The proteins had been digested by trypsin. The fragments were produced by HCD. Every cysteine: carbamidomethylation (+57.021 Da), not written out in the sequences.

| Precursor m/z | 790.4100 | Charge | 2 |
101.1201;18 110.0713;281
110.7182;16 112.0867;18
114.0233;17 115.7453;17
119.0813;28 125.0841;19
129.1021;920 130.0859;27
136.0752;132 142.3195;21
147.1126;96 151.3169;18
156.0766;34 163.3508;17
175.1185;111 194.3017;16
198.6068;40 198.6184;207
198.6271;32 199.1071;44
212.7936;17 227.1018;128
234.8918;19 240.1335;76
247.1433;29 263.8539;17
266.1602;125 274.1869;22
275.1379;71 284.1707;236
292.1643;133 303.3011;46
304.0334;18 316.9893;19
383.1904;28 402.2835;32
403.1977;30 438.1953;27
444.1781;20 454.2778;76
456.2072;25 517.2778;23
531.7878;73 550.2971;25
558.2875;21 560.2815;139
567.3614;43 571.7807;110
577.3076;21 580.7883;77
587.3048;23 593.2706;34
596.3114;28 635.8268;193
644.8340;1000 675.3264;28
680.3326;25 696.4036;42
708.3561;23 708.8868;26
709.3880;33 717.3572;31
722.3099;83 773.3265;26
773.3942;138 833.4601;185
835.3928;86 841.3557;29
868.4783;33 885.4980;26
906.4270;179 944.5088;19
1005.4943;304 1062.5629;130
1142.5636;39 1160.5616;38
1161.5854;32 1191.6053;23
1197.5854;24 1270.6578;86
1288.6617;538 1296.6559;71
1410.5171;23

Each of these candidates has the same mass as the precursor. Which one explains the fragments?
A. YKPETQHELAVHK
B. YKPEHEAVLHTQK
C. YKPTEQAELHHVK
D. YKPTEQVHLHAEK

Answer: A
Ion types: b and y; matched: 17 for A, 10 for B, 10 for C and 9 for D.

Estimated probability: 99%
Peak assignments:
mz,ion
110.0713,H immonium
129.1021,y1-H2O+
130.0859,y1-NH3+
136.0752,Y immonium
147.1126,y1+
199.1071,int PE-CO
227.1018,int PE
266.1602,y2-H2O+
275.1379,b2-NH3+
284.1707,y2+
292.1643,b2+
454.2778,y4+
456.2072,int PETQ
531.7878,y9++
567.3614,y5+
587.3048,y10-H2O++
593.2706,int PETQH
596.3114,y10++
635.8268,y11-H2O++
644.8340,y11++
696.4036,y6+
708.3561,b12-H2O++
708.8868,y12++
709.3880,y12++ M+1
717.3572,b12++
722.3099,int PETQHE
833.4601,y7+
1062.5629,y9+
1191.6053,y10+
1197.5854,b10+
1270.6578,y11-H2O+
1288.6617,y11+
1296.6559,b11+